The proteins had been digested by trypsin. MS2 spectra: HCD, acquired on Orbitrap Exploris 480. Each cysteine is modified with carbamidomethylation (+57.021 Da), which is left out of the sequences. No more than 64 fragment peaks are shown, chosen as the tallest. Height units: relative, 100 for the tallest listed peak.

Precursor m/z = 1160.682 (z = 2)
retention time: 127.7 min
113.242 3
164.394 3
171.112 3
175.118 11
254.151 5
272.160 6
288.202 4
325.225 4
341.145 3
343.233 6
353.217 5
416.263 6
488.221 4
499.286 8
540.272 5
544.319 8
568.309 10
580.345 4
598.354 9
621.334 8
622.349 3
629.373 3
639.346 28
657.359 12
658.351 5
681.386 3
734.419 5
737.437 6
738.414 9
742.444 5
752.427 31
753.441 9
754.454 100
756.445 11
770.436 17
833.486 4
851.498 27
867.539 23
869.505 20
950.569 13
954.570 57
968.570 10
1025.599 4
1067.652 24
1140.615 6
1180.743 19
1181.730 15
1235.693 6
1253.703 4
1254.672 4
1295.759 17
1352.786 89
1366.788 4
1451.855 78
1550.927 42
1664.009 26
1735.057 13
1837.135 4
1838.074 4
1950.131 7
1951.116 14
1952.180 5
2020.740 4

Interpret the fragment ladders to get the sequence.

The precursor sits at m/z 1160.682 with charge 2+, so the neutral mass is 2319.349 Da.

y series | from C-terminus | start H2O + H+ (19.018):
y1 175.118: +156.100 = R
y2 288.202: +113.084 = L/I
y3 416.263: +128.061 = Q
y4 544.319: +128.056 = Q
y6 754.454: +210.135 = perhaps L/I + P (order unknown)
y7 867.539: +113.085 = L/I
y8 954.570: +87.031 = S
y9 1067.652: +113.082 = L/I
y10 1180.743: +113.091 = L/I
y11 1295.759: +115.016 = D
y12 1352.786: +57.027 = G
y13 1451.855: +99.069 = V
y14 1550.927: +99.072 = V
y15 1664.009: +113.082 = L/I
y16 1735.057: +71.048 = A
y? 1950.131: +215.074 = perhaps N + T, or Q + S (order unknown)
From the end of the y ladder to the whole peptide (MH+): 370.23 = an unread stretch

Series: b; read from: N-terminus; start: a proton (1.007):
b2 171.112: +170.105 = perhaps A + V, or G + L/I (order unknown)
b3 272.160: +101.048 = T
b? 657.359: +385.199 = an unread stretch
b? 770.436: +113.077 = L/I
b? 869.505: +99.069 = V
b? 968.570: +99.065 = V
b? 1025.599: +57.029 = G
b? 1140.615: +115.016 = D
b? 1253.703: +113.088 = L/I
b? 1366.788: +113.085 = L/I

Between the cleavages of b 272.160 and y 1950.131, by the precursor mass: 99.07 = V

From these steps alone: <170.105>TV<215.074>ALVVGDLLSL<210.135>QQLR. L is written for L/I.

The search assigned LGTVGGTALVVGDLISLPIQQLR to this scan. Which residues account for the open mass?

170.105: LG, 170.106 by calculation
215.074: GGT, 215.091 by calculation
210.135: PI, 210.137 by calculation
Peptide mass: 2319.353 Da (calculated).

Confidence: 0.99
Matched peaks: 171.112: b2, 175.118: y1, 254.151: b3-H2O, 272.160: b3, 288.202: y2, 353.217: b4-H2O, 416.263: y3, 544.319: y4, 568.309: b7-H2O, 580.345: internal PIQQL, 639.346: b8-H2O, 657.359: b8, 742.444: a9, 752.427: b9-H2O, 754.454: y6, 770.436: b9, 851.498: b10-H2O, 867.539: y7, 869.505: b10, 950.569: b11-H2O, 954.570: y8, 968.570: b11, 1025.599: b12, 1067.652: y9, 1140.615: b13, 1180.743: y10, 1235.693: b14-H2O, 1253.703: b14, 1295.759: y11, 1352.786: y12, 1366.788: b15, 1451.855: y13, 1550.927: y14, 1664.009: y15, 1735.057: y16, 1950.131: y19